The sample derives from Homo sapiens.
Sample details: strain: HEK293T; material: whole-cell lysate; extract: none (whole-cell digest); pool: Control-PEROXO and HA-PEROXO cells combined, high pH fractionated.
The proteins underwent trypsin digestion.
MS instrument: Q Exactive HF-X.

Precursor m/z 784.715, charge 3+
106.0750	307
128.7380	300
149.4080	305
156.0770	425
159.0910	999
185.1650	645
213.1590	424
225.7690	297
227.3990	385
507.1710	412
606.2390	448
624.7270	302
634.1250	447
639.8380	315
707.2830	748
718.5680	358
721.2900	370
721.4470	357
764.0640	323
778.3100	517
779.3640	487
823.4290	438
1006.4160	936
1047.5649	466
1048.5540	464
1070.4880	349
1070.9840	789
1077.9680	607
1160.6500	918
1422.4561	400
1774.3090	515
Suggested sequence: IVGAPMHDLLLWNNATVTTC(+45.99)H
Estimated confidence: 90%
Modifications: methylthio (MMTS) blocking on C20; Theoretical neutral mass: 2351.1225 Da; Bond coverage: 9 of 20; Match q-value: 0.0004; Organism: Homo sapiens; Measured neutral mass: 2351.123 Da; Peptide ends: one end was not made by the enzyme
Marked peaks: y(1) = 156.0770, immonium W = 159.0910, a(2) = 185.1650, b(2) = 213.1590, y(4) = 507.1710, y(5) = 606.2390, y(6) = 707.2830, y(7) = 778.3100, b(15)²⁺ = 823.4290, y(9) = 1006.4160, b(10) = 1047.5649, y(19)²⁺ = 1070.4880, y(19)²⁺ 13C = 1070.9840, b(11) = 1160.6500